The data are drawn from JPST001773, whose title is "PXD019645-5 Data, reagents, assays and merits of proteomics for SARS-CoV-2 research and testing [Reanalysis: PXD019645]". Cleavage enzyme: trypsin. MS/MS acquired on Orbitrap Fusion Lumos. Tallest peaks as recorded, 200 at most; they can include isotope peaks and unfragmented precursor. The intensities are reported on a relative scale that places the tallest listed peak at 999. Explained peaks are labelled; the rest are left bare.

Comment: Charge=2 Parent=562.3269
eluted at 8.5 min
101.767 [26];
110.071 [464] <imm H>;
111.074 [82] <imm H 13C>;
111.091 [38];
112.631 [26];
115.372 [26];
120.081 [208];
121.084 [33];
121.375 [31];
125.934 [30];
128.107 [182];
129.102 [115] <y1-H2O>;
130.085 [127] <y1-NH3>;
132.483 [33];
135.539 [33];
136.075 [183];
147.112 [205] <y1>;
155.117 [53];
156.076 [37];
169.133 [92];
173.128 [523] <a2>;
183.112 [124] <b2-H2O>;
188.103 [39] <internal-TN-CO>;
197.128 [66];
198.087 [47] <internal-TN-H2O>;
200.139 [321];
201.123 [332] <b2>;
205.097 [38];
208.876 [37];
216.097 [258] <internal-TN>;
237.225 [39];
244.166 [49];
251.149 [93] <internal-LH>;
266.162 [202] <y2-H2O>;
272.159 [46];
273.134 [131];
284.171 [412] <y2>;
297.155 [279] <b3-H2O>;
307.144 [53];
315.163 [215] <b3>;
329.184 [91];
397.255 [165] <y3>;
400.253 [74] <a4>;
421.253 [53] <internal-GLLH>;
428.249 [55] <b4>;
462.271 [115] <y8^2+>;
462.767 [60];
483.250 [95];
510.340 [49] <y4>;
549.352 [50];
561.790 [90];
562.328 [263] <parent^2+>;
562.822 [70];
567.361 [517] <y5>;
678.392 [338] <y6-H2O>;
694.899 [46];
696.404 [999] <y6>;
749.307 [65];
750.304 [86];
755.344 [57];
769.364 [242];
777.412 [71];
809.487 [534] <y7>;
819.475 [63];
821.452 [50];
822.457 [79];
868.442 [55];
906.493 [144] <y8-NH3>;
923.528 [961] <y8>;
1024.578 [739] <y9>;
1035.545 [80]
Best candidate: VTNIEGLLHK
How sure: 99%
Modified residues: none
Elemental formula: C50H86N14O15
Calculated monoisotopic mass: 1122.6397 Da
Precursor mass error: -0.4 ppm
Explained intensity: 73%